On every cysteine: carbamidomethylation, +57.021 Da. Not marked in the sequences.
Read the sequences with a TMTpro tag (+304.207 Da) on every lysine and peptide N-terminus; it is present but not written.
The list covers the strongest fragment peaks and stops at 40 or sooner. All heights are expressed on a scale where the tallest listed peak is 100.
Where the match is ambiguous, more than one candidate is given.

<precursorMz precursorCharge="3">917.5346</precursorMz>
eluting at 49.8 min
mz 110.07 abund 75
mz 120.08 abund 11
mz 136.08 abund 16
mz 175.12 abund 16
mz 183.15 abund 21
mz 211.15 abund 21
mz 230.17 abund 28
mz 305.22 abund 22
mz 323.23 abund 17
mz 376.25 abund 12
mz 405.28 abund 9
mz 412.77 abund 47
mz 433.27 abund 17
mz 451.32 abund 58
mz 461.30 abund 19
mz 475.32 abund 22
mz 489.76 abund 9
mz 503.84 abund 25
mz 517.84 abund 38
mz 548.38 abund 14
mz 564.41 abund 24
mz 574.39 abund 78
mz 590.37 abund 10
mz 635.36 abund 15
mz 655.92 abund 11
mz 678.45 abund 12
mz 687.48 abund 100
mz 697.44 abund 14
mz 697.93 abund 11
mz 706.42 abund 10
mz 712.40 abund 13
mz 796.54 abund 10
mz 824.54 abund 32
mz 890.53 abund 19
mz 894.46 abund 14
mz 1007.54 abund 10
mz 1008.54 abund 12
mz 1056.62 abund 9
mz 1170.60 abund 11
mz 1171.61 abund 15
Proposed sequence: AVVLHPLLYTFASGSPDNIK (high, 99%)
PTMs: only the fixed ones; Chemical formula: C116[13C]14H206N26[15N]4O34; Error: +5.7 ppm; Share of listed intensity explained: 67%; Bond coverage: 12 of 19; From protein: Pleiotropic regulator 1 (Plrg1, Q922V4); Residues: 376-395; Protein's organism: Mus musculus; Neutral mass: 2749.582 Da; Residues whose order the peaks leave open: L8-Y9, T10-S15, P16-D17
Labelled peaks:
mz 110.07 abund 75 [immonium H]
mz 120.08 abund 11 [immonium F]
mz 136.08 abund 16 [immonium Y]
mz 175.12 abund 16 [?]
mz 183.15 abund 21 [int PL-CO]
mz 211.15 abund 21 [int PL]
mz 230.17 abund 28 [?]
mz 305.22 abund 22 [intact tag]
mz 323.23 abund 17 [?]
mz 376.25 abund 12 [b1]
mz 405.28 abund 9 [?]
mz 412.77 abund 47 [b5++]
mz 433.27 abund 17 [?]
mz 451.32 abund 58 [y1]
mz 461.30 abund 19 [b6++]
mz 475.32 abund 22 [b2]
mz 489.76 abund 9 [?]
mz 503.84 abund 25 [?]
mz 517.84 abund 38 [b7++]
mz 548.38 abund 14 [?]
mz 564.41 abund 24 [y2]
mz 574.39 abund 78 [b3]
mz 590.37 abund 10 [?]
mz 635.36 abund 15 [?]
mz 655.92 abund 11 [b9++]
mz 678.45 abund 12 [y3]
mz 687.48 abund 100 [b4]
mz 697.44 abund 14 [b10-H2O++]
mz 697.93 abund 11 [?]
mz 706.42 abund 10 [?]
mz 712.40 abund 13 [?]
mz 796.54 abund 10 [?]
mz 824.54 abund 32 [?]
mz 890.53 abund 19 [y5]
mz 894.46 abund 14 [?]
mz 1007.54 abund 10 [?]
mz 1008.54 abund 12 [?]
mz 1056.62 abund 9 [?]
mz 1170.60 abund 11 [?]
mz 1171.61 abund 15 [?]

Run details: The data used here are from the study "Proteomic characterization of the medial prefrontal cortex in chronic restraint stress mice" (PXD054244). Biological source: Mus musculus. Chronic restraint stress was used to model depression in mice, and proteins of the medial prefrontal cortex were compared between stressed and control mice by TMT-labelled quantitative proteomics. Differential proteins were analysed for functional enrichment, pointing to synaptic function, autophagy and Wnt2b/beta-catenin signalling. Recorded for this sample: material: medial prefrontal cortex. Proteolysis: trypsin. Spectra were acquired on Orbitrap Fusion Lumos.